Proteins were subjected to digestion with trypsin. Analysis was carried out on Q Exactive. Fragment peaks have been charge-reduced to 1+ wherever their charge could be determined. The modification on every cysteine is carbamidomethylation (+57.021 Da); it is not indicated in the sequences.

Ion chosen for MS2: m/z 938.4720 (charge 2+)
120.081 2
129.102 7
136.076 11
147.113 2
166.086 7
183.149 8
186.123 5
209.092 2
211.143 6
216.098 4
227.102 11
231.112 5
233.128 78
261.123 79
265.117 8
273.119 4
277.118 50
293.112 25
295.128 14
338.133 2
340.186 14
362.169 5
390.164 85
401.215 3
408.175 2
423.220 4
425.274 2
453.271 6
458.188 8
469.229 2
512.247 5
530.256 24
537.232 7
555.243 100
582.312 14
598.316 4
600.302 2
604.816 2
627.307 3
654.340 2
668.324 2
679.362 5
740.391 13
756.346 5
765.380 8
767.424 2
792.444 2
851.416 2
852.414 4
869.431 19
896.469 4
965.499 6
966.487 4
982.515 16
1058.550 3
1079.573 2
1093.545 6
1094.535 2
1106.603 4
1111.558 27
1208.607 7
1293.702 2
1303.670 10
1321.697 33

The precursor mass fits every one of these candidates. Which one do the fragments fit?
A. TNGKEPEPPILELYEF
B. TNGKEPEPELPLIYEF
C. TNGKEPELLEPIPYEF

C, which is TNGKEPELLEPIPYEF. Ion matches (b and y): 9 for A, 9 for B and 18 for C.

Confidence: 0.99
Peak annotations: {"immonium F": 120.081, "immonium Y": 136.076, "y1": 166.086, "internal PI-CO": 183.149, "internal GK": 186.123, "internal EP-H2O": 209.092, "internal PI": 211.143, "b2": 216.098, "internal EP": 227.102, "internal PY-CO": 233.128, "internal PY": 261.123, "internal YE-CO": 265.117, "b3": 273.119, "y2-H2O": 277.118, "internal YE": 293.112, "y2": 295.128, "internal PEL": 340.186, "internal PYE": 390.164, "b4": 401.215, "internal PELL": 453.271, "y3": 458.188, "internal EPEL": 469.229, "b5-H2O": 512.247, "b5": 530.256, "y4-H2O": 537.232, "y4": 555.243, "internal PELLE": 582.312, "internal PIPYE": 600.302, "b11²⁺": 604.816, "b6": 627.307, "y5": 668.324, "internal PELLEP": 679.362, "b7": 756.346, "y6": 765.380, "b8-H2O": 851.416, "b8-NH3": 852.414, "b8": 869.431, "b9-NH3": 965.499, "b9": 982.515, "b10-H2O": 1093.545, "b10-NH3": 1094.535, "b10": 1111.558, "b11": 1208.607, "a12": 1293.702, "b12-H2O": 1303.670, "b12": 1321.697}